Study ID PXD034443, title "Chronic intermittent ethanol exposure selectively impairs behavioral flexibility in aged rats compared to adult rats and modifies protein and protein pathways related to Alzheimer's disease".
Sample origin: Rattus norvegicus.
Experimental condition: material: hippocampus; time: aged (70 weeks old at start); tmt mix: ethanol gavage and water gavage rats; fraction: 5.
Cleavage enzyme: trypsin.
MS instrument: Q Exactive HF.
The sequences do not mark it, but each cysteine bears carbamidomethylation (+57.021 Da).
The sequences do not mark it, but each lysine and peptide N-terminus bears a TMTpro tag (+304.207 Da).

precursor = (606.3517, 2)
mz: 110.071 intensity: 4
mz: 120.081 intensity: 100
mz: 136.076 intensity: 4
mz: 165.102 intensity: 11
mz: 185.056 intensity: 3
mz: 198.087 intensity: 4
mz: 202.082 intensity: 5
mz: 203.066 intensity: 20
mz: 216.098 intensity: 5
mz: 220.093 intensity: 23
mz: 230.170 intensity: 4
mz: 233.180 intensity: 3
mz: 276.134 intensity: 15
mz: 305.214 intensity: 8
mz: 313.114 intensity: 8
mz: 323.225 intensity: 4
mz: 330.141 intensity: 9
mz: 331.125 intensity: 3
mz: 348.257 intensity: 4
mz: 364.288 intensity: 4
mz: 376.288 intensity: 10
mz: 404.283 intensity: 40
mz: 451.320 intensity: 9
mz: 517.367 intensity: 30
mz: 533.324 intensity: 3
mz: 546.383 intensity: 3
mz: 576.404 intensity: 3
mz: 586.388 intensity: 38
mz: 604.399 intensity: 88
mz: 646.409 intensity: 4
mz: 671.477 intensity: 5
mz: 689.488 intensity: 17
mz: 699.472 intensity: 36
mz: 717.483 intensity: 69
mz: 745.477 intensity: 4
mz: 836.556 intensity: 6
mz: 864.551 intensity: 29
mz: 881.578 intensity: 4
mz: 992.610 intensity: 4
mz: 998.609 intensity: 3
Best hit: VISIFQSN
How sure: 99%
Other possibilities: none close
Mods: only the fixed ones
Molecular formula: C49[13C]7H91N11[15N]2O16
Precursor error: +0.5 ppm
Cleavages seen: 6 of 7
Observed mass: 1210.689 Da
Specificity: one end was not made by the enzyme
Order taken from the database: S7-N8
Peak labels:
imm(F): 120.081
internal-QS-18: 198.087
y2-18: 202.082
y2-17: 203.066
internal-QS: 216.098
y2: 220.093
internal-FQ: 276.134
cleaved tag: 305.214
y3-18: 330.141
y3-17: 331.125
a1: 376.288
b1: 404.283
b2: 517.367
a3: 576.404
b3-18: 586.388
b3: 604.399
a4: 689.488
b4-18: 699.472
b4: 717.483
a5: 836.556
b5: 864.551
b6: 992.610